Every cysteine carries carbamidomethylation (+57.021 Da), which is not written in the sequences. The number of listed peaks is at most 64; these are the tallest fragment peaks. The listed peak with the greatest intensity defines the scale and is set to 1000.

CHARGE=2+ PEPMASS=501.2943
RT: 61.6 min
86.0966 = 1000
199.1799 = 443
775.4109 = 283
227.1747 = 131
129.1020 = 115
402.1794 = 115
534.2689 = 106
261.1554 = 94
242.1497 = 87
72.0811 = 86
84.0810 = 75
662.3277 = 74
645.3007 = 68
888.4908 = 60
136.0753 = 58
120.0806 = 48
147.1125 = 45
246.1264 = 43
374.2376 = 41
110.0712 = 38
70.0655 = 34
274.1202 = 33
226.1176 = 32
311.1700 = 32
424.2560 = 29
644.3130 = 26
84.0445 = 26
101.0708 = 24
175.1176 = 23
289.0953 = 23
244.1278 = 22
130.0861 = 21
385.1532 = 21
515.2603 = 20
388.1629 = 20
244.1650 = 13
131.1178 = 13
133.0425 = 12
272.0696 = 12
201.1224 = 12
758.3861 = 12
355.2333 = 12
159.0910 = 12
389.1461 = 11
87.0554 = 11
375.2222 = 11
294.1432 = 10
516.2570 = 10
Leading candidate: IILQCLNK
How sure: almost certain
Other contenders: nothing close
Modifications: only the fixed ones
Precursor error: +0.1 ppm
Bonds covered: 7 of 7
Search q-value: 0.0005
Residues whose order the peaks leave open: none
Annotated peaks:
m/z 147.11: y1
m/z 261.16: y2
m/z 374.24: y3
m/z 534.27: y4
m/z 662.33: y5
m/z 775.41: y6
m/z 888.49: y7
m/z 227.17: b2
m/z 129.10: y1-18
m/z 130.09: y1-17
m/z 244.13: y2-17
m/z 516.26: y4-18
m/z 645.30: y5-17
m/z 758.39: y6-17
m/z 199.18: a2
m/z 242.15: internal-LQ
m/z 246.13: internal-CL-28
m/z 274.12: internal-CL
m/z 289.10: internal-QC
m/z 355.23: internal-ILQ
m/z 388.16: internal-CLN
m/z 402.18: internal-LQC
m/z 515.26: internal-ILQC
m/z 84.04: immonium Q-17
m/z 84.08: immonium K-17
m/z 86.10: immonium L/I
m/z 87.06: immonium N
m/z 101.07: immonium Q
m/z 133.04: immonium C(cam)

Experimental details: Sampled organism(s): Mytilus edulis. Recorded for this sample: material: digestive gland mitochondria; extract: phosphoprotein enrichment; treatment: normoxic control. The protease here was trypsin. Instrument used: Q Exactive.